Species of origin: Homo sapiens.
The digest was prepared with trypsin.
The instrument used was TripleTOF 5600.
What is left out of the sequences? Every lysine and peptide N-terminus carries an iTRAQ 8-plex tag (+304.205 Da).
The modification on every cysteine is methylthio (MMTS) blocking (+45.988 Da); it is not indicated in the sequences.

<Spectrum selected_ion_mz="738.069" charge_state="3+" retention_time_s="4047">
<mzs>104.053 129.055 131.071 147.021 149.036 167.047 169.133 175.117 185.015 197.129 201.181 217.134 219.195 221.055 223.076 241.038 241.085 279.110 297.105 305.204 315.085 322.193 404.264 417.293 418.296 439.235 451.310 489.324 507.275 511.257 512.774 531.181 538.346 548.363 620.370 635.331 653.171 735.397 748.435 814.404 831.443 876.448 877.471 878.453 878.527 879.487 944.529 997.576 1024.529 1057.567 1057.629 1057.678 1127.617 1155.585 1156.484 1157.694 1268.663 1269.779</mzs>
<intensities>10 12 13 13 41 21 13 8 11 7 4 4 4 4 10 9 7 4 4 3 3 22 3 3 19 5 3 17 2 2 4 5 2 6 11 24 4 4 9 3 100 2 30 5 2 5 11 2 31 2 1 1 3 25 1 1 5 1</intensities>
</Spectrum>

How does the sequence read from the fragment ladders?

The neutral mass is 2211.185 Da for the 3+ precursor at m/z 738.069.

y series, read from the C-terminus, starting from water plus a proton (19.018):
y1 175.117: +156.099 = R
y2 322.193: +147.076 = F
y4 507.275: +185.082 = a gap that may be A + N, or G + Q (this step gives no order)
y 635.331: +128.056 = a gap that may be Q, or A + G (this step gives no order)
y 831.443: +196.112 = a gap that may be P + V (this step gives no order)
y 944.529: +113.086 = L/I
y 1057.629: +113.100 = L/I
From the final y ion to the whole peptide (MH+): 1154.56 = an unread stretch

b-ion series, N-terminus onward, starting at 1.007 (a proton):
b1 418.296: +417.289 = L/I with the terminal +304.21
b2 489.324: +71.028 = A
b3 620.370: +131.046 = M
b4 748.435: +128.065 = Q
b5 877.471: +129.036 = E
b6 1024.529: +147.058 = F
b7 1155.585: +131.056 = M
b8 1268.663: +113.078 = L/I

Reading, N- to C-terminus: LAMQEFMLL[gap 196.112][gap 128.056][gap 185.082]FR (unresolved stretches are given as masses). I and L are not distinguished.

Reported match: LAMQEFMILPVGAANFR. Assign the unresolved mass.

196.112: PV, 196.121 by calculation
128.056: GA, 128.059 by calculation
185.082: AN, 185.080 by calculation
The peptide's calculated mass is 2211.185 Da.

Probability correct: 99%
Fragment assignments: y8 (831.443); b6 (1024.529); b5 (877.471); b7 (1155.585); y6 (635.331); y2 (322.193); b1 (418.296); b2 (489.324); int PV-CO (169.133); b3 (620.370); y9 (944.529); imm. M (104.053); b4 (748.435); y1 (175.117); int PV (197.129); b8 (1268.663); y4 (507.275); y10 (1057.629)